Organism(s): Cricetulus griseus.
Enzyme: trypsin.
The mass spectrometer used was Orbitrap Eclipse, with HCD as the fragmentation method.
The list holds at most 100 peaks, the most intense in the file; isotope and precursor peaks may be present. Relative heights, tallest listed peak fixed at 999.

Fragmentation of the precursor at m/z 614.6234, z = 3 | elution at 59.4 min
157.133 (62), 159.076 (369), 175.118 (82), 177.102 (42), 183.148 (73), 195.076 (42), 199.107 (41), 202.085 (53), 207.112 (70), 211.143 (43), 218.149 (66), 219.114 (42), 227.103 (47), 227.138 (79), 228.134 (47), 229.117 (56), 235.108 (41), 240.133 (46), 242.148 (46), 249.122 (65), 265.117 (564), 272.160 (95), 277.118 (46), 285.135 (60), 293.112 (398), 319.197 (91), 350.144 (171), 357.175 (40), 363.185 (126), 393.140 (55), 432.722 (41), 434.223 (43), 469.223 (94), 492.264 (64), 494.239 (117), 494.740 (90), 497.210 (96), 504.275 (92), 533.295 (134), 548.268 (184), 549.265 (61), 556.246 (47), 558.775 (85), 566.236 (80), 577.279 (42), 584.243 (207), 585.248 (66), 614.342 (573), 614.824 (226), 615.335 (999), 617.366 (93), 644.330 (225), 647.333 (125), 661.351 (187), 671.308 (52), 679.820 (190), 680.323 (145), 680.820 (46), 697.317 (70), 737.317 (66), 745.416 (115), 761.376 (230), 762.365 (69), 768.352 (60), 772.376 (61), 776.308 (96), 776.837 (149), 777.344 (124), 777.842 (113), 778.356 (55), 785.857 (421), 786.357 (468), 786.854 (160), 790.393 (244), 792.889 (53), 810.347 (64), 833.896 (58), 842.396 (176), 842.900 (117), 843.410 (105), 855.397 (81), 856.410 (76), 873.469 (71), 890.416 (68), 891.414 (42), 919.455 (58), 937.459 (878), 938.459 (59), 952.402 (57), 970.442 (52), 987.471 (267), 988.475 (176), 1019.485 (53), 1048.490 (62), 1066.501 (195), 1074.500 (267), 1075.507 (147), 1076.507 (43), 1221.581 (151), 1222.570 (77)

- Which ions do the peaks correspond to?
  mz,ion
786.36,y14²⁺+i
785.86,y14²⁺
159.08,b2
987.47,y9
1074.50,y10
761.38,y7
584.24,PDHFS internal
679.82,y12²⁺
548.27,y5
988.48,y9+i
842.40,y15²⁺
350.14,PDH internal
786.85,y14²⁺+2i
1075.51,y10+i
680.32,y12²⁺+i
647.33,y6
842.90,y15²⁺+i
494.24,y9²⁺
497.21,PDHF internal
272.16,b3
319.20,y3
494.74,y9²⁺+i
855.40,b8
890.42,y8
218.15,y2
585.25,PDHFS internal+i
970.44,y9-NH3
671.31,y12-NH3²⁺
680.82,y12²⁺+2i
434.22,y4
1076.51,y10+2i
891.41,y8+i

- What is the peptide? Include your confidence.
  SALPDHFSPENVNDTAK
ID confidence: 0.99
Probable second peptide in the scan: YEFEQGLSEK (2+, m/z 615.29): b2 293.11, y3 363.19, y6 661.35, y7 790.39, y8 937.46, y9 1066.50